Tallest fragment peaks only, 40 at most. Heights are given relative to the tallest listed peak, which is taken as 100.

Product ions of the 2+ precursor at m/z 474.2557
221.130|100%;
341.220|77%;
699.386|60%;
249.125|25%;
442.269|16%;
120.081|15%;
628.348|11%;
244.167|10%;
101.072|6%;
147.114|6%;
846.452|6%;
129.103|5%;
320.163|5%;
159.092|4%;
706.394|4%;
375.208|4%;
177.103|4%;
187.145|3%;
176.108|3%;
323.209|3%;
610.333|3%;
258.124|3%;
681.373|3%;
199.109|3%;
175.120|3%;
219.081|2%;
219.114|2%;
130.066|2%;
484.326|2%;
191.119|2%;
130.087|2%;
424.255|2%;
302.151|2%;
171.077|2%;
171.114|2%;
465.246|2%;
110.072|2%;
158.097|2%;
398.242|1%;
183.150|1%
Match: TFAWTPPK (near certain, 99%)
Calculated monoisotopic mass: 946.4913 Da; Mass error: +5.9 ppm; Share of listed intensity explained: 90%; Cleavages seen: 7 of 7; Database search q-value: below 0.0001; Measured neutral mass: 946.497 Da; Order not shown by the fragments: none
Explained peaks: 120.08 -> F immonium, 129.10 -> y1-H2O, 130.09 -> y1-NH3, 147.11 -> y1, 159.09 -> W immonium, 171.11 -> int(TP-CO), 191.12 -> int(FA-CO), 199.11 -> int(TP), 219.11 -> int(FA), 221.13 -> a2, 244.17 -> y2, 249.13 -> b2, 258.12 -> int(AW), 302.15 -> b3-H2O, 320.16 -> b3, 323.21 -> y3-H2O, 341.22 -> y3, 424.26 -> y4-H2O, 442.27 -> y4, 465.25 -> p-H2O^2, 610.33 -> y5-H2O, 628.35 -> y5, 681.37 -> y6-H2O, 699.39 -> y6, 846.45 -> y7

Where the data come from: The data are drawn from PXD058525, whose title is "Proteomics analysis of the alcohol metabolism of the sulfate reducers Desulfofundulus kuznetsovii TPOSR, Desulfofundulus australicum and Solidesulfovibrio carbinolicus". The protease used was trypsin. The peptide ions were fragmented by HCD; the mass spectrometer was Orbitrap Exploris 480.